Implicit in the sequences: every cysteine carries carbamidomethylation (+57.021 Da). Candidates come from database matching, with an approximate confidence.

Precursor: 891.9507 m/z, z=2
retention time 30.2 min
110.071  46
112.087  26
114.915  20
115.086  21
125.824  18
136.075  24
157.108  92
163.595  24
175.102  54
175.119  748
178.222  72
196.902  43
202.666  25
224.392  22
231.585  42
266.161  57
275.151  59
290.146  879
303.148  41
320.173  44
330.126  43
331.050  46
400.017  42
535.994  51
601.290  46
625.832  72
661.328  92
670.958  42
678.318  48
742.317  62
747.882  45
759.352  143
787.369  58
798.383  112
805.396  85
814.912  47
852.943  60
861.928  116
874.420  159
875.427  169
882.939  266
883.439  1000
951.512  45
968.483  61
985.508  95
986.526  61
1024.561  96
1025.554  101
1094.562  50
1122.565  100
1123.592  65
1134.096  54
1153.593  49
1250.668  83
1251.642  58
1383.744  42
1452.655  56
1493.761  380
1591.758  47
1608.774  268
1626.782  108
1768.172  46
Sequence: RYYFELLHKQDDR
Assignment confidence: 0.99
Other possibilities: none found
Elemental formula: C81H119N23O23
Precursor mass error: +1.1 ppm
Precursor neutral mass: 1781.887 Da
Order not fixed by the main ion series: Y3-F4, Q10-D11
Fragment annotation: p-NH3++ 883.439, y2 290.146, y1 175.119, b11 1493.761, b12 1608.774, p-H2O++ 882.939, b5 759.352, y6 798.383, y12 1626.782, b8 1122.565, y8 1024.561, b7 985.508, y5 661.328, y1-H2O 157.108, y12-NH3++ 805.396, b9 1250.668, b9++ 625.832, b5-NH3 742.317, b7-NH3 968.483, int. HK 266.161, y9 1153.593, b12-NH3 1591.758, imm. H 110.071, b2 320.173, b2-NH3 303.148, imm. R-NH3 112.087, imm. Y 136.075

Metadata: Conditions of this sample: run type: standard. Ions fragmented via HCD. The sample consists of synthetic peptides.